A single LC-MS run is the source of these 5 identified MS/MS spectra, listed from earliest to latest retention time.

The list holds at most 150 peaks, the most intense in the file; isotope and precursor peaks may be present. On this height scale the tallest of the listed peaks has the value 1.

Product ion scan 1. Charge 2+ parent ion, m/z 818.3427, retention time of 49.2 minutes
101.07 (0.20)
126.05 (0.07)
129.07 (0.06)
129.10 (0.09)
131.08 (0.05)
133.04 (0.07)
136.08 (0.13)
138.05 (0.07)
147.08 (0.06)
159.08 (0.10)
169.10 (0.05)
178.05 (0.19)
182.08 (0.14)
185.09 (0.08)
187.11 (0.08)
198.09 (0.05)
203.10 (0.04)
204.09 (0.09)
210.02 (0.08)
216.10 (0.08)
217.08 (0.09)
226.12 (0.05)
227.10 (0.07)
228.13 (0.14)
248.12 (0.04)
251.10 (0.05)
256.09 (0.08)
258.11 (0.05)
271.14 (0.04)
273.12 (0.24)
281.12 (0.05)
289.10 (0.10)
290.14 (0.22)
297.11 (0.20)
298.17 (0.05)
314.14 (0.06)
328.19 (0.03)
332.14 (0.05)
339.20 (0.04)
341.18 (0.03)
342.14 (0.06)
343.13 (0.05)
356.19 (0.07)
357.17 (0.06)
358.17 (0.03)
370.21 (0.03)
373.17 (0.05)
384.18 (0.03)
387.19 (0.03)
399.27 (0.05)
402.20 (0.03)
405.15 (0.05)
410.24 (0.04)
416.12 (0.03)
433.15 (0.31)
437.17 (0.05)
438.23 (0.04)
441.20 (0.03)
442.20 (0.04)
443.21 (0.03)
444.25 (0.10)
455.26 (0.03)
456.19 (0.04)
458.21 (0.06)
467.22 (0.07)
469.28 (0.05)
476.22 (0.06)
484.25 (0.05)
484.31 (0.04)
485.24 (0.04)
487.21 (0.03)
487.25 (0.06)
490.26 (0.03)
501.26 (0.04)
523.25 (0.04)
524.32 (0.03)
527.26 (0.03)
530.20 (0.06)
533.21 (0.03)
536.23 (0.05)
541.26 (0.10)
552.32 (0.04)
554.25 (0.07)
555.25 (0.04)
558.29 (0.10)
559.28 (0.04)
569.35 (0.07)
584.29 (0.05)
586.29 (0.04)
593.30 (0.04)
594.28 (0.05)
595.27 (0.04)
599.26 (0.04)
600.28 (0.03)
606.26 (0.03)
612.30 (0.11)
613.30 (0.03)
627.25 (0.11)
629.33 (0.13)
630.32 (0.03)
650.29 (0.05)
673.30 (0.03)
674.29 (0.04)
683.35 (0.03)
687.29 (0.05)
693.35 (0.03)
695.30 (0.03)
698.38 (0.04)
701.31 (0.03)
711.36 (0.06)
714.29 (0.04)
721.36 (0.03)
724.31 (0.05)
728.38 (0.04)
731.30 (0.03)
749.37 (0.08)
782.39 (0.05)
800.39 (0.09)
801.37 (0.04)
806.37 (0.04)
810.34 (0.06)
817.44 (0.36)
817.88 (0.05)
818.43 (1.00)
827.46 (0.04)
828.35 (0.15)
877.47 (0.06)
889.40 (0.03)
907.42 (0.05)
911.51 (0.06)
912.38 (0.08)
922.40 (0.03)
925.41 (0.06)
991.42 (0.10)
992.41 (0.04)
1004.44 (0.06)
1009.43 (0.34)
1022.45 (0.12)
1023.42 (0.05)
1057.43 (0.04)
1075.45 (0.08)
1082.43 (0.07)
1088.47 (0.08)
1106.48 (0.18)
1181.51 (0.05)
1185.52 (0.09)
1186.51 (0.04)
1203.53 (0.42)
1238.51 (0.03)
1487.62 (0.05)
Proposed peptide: SGQC(+57.02)PPPPTC(+57.02)VGTDY 0.99
PTMs: carbamidomethylation on C4 and carbamidomethylation on C10; Calculated monoisotopic mass: 1634.6705 Da; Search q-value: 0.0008
Marked peaks:
| m/z | ion |
|---|---|
| 133.04 | imm(C(cam)) |
| 136.08 | imm(Y) |
| 182.08 | y1 |
| 256.09 | b3-NH3 |
| 273.12 | b3 |
| 297.11 | y2 |
| 373.17 | internal-VGTD |
| 405.15 | a4 |
| 416.12 | b4-NH3 |
| 433.15 | b4 |
| 437.17 | y4-H2O |
| 456.19 | internal-PPTC(+57.02) |
| 458.21 | internal-PTC(+57.02)V |
| 490.26 | internal-PPPPT |
| 530.20 | b5 |
| 536.23 | y5-H2O |
| 599.26 | a6 |
| 627.25 | b6 |
| 650.29 | internal-PPPPTC(+57.02) |
| 724.31 | b7 |
| 912.38 | y8 |
| 922.40 | b9 |
| 991.42 | y9-H2O |
| 1009.43 | y9 |
| 1082.43 | b10 |
| 1088.47 | y10-H2O |
| 1106.48 | y10 |
| 1181.51 | b11 |
| 1185.52 | y11-H2O |
| 1203.53 | y11 |

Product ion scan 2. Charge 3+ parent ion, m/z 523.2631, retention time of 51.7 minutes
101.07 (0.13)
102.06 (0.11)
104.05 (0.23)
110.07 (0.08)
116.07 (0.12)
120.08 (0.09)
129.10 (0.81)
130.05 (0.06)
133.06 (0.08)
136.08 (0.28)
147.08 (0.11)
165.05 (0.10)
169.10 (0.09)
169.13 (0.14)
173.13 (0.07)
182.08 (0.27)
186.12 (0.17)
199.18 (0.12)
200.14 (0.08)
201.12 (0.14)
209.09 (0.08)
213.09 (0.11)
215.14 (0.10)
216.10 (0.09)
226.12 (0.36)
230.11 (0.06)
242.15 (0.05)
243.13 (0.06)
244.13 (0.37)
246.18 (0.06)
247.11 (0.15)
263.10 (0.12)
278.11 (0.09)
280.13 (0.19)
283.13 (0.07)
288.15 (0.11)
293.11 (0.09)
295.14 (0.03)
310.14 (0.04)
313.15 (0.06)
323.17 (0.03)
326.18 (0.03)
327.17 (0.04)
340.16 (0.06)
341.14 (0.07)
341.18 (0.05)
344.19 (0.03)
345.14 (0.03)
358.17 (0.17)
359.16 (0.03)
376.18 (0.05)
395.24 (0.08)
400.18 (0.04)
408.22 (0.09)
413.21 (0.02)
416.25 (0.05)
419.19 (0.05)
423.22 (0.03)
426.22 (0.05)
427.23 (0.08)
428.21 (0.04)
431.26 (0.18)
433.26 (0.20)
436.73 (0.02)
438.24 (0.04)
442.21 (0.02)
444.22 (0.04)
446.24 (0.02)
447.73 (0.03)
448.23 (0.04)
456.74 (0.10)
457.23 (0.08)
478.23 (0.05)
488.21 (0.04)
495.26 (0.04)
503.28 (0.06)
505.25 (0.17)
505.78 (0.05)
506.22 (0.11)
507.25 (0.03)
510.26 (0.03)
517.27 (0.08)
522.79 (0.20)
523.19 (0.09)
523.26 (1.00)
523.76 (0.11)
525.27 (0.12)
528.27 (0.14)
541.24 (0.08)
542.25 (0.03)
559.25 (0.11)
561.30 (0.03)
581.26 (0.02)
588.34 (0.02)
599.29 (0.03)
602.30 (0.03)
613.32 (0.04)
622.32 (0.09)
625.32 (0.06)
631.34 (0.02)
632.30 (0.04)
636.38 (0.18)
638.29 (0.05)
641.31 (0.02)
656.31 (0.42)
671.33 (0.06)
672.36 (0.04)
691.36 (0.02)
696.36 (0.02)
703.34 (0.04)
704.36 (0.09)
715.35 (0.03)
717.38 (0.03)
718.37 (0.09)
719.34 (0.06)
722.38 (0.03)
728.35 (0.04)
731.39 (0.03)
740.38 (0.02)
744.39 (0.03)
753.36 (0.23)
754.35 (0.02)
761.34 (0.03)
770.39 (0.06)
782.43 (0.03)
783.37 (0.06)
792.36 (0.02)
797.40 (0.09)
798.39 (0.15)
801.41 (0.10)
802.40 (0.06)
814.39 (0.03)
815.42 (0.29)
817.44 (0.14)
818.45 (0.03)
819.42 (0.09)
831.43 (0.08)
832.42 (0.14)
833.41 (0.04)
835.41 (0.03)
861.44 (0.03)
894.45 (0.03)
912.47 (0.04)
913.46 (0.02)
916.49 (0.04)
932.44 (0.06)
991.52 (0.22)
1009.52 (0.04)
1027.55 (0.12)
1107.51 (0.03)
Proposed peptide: MSKPDPPPSQSKPAT 0.99
PTMs: none; Calculated monoisotopic mass: 1566.7712 Da; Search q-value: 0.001
Marked peaks:
| m/z | ion |
|---|---|
| 101.07 | imm(Q) |
| 102.06 | y1-H2O |
| 104.05 | imm(M) |
| 280.13 | b5^2 |
| 288.15 | y3 |
| 295.14 | internal-PSQ-H2O |
| 310.14 | internal-PDP |
| 313.15 | internal-PSQ |
| 326.18 | internal-QSK-H2O |
| 341.18 | internal-KPD |
| 344.19 | internal-QSK |
| 408.22 | y8^2 |
| 416.25 | y4 |
| 426.22 | b4-H2O |
| 428.21 | internal-SKPD |
| 444.22 | b4 |
| 447.73 | y9-H2O^2 |
| 448.23 | y9-NH3^2 |
| 456.74 | y9^2 |
| 503.28 | y5 |
| 523.26 | precursor^3 |
| 528.27 | internal-PSQSK |
| 541.24 | b5-H2O |
| 559.25 | b5 |
| 602.30 | y12-H2O^2 |
| 613.32 | y6-H2O |
| 631.34 | y6 |
| 632.30 | b12-NH3^2 |
| 638.29 | b6-H2O |
| 656.31 | b6 |
| 718.37 | y7 |
| 753.36 | b7 |
| 797.40 | y8-H2O |
| 798.39 | y8-NH3 |
| 815.42 | y8 |
| 832.42 | b8-H2O |
| 894.45 | y9-H2O |
| 912.47 | y9 |
| 991.52 | y10-H2O |
| 1009.52 | y10 |
| 1107.51 | y11-NH3 |

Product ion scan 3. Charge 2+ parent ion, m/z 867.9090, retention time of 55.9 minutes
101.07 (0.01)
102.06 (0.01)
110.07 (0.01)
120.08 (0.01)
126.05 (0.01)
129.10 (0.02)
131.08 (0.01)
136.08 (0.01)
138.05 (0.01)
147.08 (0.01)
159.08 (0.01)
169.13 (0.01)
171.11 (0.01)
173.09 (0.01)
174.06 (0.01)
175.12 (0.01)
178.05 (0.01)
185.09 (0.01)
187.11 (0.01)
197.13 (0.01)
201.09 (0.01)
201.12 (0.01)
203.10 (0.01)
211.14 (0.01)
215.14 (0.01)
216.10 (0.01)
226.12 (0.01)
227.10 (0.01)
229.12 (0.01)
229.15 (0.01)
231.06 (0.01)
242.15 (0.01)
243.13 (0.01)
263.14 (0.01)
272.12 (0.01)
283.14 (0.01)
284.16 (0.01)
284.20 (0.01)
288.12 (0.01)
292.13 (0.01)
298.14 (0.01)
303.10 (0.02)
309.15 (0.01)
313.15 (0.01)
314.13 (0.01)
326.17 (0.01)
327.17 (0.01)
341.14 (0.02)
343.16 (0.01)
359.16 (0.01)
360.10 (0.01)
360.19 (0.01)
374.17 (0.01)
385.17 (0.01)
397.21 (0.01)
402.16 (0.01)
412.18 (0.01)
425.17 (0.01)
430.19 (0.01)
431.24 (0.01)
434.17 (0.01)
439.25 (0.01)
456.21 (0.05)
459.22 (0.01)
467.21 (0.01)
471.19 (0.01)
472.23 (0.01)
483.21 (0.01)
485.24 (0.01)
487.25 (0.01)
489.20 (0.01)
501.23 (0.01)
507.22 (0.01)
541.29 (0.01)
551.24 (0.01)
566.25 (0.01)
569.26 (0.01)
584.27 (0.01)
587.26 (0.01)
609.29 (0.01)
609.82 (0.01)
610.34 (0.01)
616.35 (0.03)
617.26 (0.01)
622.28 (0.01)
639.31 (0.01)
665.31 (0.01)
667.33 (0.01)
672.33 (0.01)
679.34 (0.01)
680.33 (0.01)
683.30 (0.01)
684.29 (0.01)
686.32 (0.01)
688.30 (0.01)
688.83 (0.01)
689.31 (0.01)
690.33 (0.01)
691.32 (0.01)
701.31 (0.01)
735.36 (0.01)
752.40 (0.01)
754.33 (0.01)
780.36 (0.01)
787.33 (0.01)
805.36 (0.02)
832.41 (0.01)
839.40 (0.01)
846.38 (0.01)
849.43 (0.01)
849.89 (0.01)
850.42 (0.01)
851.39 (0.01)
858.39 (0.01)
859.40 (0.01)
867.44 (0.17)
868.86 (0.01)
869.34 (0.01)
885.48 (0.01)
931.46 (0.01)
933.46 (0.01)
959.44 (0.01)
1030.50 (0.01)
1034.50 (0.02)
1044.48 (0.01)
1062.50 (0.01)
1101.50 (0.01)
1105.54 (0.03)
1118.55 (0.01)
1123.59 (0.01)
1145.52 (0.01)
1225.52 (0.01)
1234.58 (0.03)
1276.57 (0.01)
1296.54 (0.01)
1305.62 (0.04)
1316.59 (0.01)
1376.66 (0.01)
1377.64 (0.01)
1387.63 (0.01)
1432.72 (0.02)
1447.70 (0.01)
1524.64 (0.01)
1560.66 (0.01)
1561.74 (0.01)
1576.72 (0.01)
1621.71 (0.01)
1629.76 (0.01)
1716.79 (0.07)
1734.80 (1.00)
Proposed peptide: SAEAAAEATKNMEAGAGR 0.90
PTMs: none; Calculated monoisotopic mass: 1733.8003 Da; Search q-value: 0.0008
Marked peaks:
| m/z | ion |
|---|---|
| 102.06 | imm(E) |
| 131.08 | a2 |
| 159.08 | b2 |
| 175.12 | y1 |
| 288.12 | b3 |
| 341.14 | b4-H2O |
| 359.16 | b4 |
| 360.19 | y4 |
| 412.18 | b5-H2O |
| 430.19 | b5 |
| 431.24 | y5 |
| 483.21 | b6-H2O |
| 501.23 | b6 |
| 680.33 | y14-NH3^2 |
| 683.30 | b8-H2O |
| 688.83 | y14^2 |
| 691.32 | y7 |
| 701.31 | b8 |
| 780.36 | y16-NH3^2 |
| 805.36 | y8 |
| 859.40 | precursor-NH3^2 |
| 933.46 | y9 |
| 1034.50 | y10 |
| 1044.48 | b11 |
| 1105.54 | y11 |
| 1234.58 | y12 |
| 1305.62 | y13 |
| 1376.66 | y14 |
| 1447.70 | y15 |
| 1576.72 | y16 |
| 1629.76 | y17-H2O |
| 1734.80 | precursor |

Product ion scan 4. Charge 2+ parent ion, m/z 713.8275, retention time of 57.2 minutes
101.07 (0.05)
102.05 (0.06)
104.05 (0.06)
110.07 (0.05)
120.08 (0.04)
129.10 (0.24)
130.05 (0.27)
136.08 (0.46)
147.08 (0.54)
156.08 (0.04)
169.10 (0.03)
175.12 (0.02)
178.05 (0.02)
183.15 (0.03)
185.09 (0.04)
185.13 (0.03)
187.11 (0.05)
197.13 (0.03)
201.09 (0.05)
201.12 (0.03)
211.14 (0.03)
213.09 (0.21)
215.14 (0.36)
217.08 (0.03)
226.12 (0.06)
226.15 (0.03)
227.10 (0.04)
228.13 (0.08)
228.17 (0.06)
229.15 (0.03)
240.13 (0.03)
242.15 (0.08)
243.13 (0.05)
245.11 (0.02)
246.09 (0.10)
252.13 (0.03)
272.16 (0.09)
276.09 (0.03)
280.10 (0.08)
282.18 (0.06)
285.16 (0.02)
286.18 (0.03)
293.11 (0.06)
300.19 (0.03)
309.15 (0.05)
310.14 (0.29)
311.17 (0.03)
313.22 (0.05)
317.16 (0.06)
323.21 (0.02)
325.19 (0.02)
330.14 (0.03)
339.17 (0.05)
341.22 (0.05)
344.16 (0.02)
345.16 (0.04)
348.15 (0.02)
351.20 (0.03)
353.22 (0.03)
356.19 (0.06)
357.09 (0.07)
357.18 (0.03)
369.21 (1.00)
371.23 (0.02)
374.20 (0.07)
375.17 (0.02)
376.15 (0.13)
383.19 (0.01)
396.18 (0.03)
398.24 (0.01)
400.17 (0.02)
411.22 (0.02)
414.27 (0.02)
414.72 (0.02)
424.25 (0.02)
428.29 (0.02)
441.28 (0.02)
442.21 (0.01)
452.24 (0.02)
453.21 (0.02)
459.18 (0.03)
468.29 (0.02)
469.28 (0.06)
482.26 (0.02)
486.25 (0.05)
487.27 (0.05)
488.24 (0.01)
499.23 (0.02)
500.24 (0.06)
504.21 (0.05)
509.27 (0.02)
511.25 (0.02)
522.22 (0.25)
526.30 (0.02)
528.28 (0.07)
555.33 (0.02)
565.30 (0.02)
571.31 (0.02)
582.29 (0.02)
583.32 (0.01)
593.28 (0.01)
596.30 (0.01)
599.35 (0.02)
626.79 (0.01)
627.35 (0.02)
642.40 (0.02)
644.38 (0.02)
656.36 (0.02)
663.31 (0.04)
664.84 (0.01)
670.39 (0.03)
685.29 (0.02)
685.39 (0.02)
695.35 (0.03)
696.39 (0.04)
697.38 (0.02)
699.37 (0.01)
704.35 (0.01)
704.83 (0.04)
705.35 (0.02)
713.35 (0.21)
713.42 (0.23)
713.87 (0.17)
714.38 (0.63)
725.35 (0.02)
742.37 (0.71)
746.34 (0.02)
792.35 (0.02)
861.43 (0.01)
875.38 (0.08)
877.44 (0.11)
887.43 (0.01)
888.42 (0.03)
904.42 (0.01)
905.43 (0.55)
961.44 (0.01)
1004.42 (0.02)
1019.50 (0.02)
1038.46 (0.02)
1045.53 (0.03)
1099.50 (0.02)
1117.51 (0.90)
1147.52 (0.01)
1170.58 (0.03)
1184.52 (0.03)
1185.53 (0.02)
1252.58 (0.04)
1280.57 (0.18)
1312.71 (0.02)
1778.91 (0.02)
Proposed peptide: LEERVDYPDYQ 0.99
PTMs: none; Calculated monoisotopic mass: 1425.6412 Da; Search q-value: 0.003
Marked peaks:
| m/z | ion |
|---|---|
| 102.05 | imm(E) |
| 130.05 | y1-NH3 |
| 136.08 | imm(Y) |
| 147.08 | y1 |
| 185.09 | internal-PD-CO |
| 213.09 | internal-PD |
| 215.14 | a2 |
| 243.13 | b2 |
| 293.11 | y2-NH3 |
| 310.14 | y2 |
| 376.15 | internal-DYP |
| 500.24 | internal-ERVD |
| 504.21 | y4-H2O |
| 511.25 | b4-NH3 |
| 522.22 | y4 |
| 528.28 | b4 |
| 627.35 | b5 |
| 725.35 | b6-NH3 |
| 742.37 | b6 |
| 877.44 | a7 |
| 887.43 | b7-H2O |
| 905.43 | b7 |
| 1038.46 | y8-NH3 |
| 1099.50 | b9-H2O |
| 1117.51 | b9 |
| 1184.52 | y9 |
| 1252.58 | a10 |
| 1280.57 | b10 |

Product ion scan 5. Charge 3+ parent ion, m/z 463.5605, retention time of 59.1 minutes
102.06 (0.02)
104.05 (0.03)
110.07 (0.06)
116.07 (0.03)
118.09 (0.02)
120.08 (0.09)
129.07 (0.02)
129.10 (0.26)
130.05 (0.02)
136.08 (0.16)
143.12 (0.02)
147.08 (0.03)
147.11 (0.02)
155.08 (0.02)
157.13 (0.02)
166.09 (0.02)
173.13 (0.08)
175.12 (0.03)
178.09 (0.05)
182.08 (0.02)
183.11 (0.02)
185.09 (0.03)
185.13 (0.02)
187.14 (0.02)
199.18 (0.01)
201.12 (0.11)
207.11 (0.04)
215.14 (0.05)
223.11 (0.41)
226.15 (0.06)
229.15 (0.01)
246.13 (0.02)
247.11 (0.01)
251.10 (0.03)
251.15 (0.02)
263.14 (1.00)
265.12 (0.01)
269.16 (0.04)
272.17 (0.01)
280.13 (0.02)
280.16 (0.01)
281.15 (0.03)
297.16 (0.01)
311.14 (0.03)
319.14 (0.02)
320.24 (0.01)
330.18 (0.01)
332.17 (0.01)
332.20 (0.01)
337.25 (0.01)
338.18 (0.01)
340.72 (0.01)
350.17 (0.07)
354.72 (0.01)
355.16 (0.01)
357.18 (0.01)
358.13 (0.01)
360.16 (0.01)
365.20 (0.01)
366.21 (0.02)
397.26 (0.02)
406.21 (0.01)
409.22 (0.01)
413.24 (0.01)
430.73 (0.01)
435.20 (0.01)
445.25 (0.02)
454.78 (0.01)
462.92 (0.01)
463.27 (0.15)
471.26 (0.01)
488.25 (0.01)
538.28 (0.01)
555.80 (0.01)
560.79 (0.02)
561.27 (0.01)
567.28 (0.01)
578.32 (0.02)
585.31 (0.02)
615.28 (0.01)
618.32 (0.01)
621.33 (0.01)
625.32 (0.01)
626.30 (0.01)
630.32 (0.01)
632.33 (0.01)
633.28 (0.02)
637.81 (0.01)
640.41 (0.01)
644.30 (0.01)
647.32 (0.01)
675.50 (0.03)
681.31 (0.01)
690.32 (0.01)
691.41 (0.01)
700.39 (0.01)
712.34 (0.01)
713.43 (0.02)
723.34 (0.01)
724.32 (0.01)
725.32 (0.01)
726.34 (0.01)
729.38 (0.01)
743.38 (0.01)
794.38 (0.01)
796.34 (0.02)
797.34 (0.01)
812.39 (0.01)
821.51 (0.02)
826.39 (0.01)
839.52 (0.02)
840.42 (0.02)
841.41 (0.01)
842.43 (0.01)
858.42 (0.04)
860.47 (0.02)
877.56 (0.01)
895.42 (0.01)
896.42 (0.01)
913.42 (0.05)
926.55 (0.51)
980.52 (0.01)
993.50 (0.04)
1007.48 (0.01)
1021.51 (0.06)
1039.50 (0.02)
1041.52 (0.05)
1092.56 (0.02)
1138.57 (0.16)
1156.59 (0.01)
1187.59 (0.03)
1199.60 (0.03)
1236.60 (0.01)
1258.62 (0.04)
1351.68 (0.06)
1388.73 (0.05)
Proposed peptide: SYPKSNSSKEYV 0.99
PTMs: none; Calculated monoisotopic mass: 1387.6620 Da; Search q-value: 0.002
Marked peaks:
| m/z | ion |
|---|---|
| 102.06 | imm(E) |
| 118.09 | y1 |
| 136.08 | imm(Y) |
| 223.11 | a2 |
| 251.10 | b2 |
| 263.14 | y2-H2O |
| 281.15 | y2 |
| 560.79 | y10-H2O^2 |
| 561.27 | y10-NH3^2 |
| 625.32 | y5 |
| 712.34 | y6 |
| 826.39 | y7 |
| 913.42 | y8 |
| 1041.52 | y9 |
| 1138.57 | y10 |

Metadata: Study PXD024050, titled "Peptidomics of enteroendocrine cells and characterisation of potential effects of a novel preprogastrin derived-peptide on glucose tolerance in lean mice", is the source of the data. Organism of origin: Mus musculus. The experiment did not involve protease digestion of the sample. The mass spectrometer used for acquisition was Q Exactive.